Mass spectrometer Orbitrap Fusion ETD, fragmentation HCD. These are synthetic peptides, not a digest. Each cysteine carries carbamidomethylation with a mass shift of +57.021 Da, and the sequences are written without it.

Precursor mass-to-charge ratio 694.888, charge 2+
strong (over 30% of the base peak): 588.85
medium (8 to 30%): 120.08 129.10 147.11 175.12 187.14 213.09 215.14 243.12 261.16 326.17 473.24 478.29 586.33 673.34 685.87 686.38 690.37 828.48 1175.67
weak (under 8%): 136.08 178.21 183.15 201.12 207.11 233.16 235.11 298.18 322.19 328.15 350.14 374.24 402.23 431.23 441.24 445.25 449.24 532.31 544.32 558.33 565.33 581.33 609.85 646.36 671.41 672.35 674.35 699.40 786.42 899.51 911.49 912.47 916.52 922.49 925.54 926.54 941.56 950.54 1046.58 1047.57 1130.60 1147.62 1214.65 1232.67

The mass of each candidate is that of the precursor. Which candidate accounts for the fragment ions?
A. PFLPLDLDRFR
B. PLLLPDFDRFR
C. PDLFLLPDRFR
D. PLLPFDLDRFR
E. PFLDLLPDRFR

C (PDLFLLPDRFR). Matched b and y ions stand at 6 for A, 6 for B, 16 for C, 6 for D and 12 for E.

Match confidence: 0.99
Marked peaks: y1 175.12; y2 322.19; y3 478.29; y5 690.37; y6^2+ 402.23; y7 916.52; y8^2+ 532.31; y9^2+ 588.85; y10^2+ 646.36; b2 213.09; b3 326.17; b4 473.24; b5 586.33; b6 699.40; b8 911.49; b10 1214.65; y5-H2O 672.35; y5-NH3 673.34; y6-NH3 786.42; y7-NH3 899.51; y8-NH3 1046.58; a3 298.18; a4 445.25; a5 558.33; a6 671.41; precursor-NH3^2+ 686.38; int LF-CO 233.16; int LF 261.16; int LFL 374.24; Imm-F 120.08; y8-NH3 iso1 1047.57